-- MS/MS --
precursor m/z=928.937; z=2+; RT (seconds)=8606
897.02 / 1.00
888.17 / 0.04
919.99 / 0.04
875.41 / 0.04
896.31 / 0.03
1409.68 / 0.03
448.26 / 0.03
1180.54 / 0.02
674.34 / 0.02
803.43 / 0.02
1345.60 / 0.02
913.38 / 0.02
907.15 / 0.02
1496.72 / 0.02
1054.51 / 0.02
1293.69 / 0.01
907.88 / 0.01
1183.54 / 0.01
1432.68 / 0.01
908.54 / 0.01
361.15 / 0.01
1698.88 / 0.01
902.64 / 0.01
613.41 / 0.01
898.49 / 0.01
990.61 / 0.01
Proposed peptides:
1. (+229.16)-MSPEEFTEIM(+15.99)NQR: probable, 90%
Modifications: a TMT 6/10/11-plex tag on the N-terminus and oxidation on M10; Monoisotopic mass: 1855.8647 Da; Intensity explained: 12%; Protein match: Hydroxymethylglutaryl-CoA synthase, mitochondrial (Hmgcs2, P22791); Taxon: Rattus norvegicus; Order not fixed by the main ion series: M1-S2, P3-E4, F6-E8, M10-R13
Labelled peaks:
| m/z | ion |
|---|---|
| 919.99 | precursor-H2O++ |
| 1409.68 | y11 |
| 448.26 | b2 |
| 1180.54 | b8 |
| 674.34 | b4 |
| 803.43 | b5 |
| 1293.69 | b9 |

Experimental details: Sample source (organism): Rattus norvegicus. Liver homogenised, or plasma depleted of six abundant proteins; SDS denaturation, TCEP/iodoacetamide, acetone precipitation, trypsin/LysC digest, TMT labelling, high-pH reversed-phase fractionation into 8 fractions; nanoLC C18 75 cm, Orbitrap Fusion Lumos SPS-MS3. Sample details: strain: Han Wistar (RjHan:WI); time: 12 weeks on diet; diet: CDAA and CSAA animals mixed in one TMT plex. Protein cleavage by trypsin. Peptides were fragmented with CID and the spectra were recorded on Orbitrap Fusion Lumos. Fragment m/z values are accurate only to about 0.5.